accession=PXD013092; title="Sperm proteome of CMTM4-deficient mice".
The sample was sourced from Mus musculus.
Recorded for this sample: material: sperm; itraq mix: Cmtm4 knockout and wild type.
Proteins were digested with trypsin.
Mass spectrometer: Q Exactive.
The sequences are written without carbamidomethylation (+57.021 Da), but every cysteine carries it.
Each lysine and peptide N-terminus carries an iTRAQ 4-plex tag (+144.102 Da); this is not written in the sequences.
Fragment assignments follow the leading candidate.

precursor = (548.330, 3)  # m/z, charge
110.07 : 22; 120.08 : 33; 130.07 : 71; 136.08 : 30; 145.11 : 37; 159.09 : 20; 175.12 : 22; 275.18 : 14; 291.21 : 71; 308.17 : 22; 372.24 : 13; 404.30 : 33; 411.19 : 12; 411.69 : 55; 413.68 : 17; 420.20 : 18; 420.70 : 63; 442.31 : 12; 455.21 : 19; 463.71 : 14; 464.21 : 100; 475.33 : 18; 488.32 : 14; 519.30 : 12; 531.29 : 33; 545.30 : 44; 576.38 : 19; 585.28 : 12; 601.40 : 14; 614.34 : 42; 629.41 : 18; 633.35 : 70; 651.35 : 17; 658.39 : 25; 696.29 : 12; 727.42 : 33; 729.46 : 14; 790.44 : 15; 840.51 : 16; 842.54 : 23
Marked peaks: 175.12 y1 +R | 488.32 y4 +ILS | 601.40 y5 +L | 729.46 y6 +Q | 842.54 y7 +L | 372.24 b3 +VAG | 519.30 b4 +F | 633.35 b5 +N | 120.08 F immonium | 145.11 tag ion
Candidate peptides:
* VAGFNPALQLILSR (confidence 0.99)
Mods: only the fixed ones
Matched intensity: 22%
Bonds covered: 8 of 13
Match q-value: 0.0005
Protein: Torsin-1A-interacting protein 2, isoform IFRG15 (Tor1aip2, Q9ER81)
Species: Mus musculus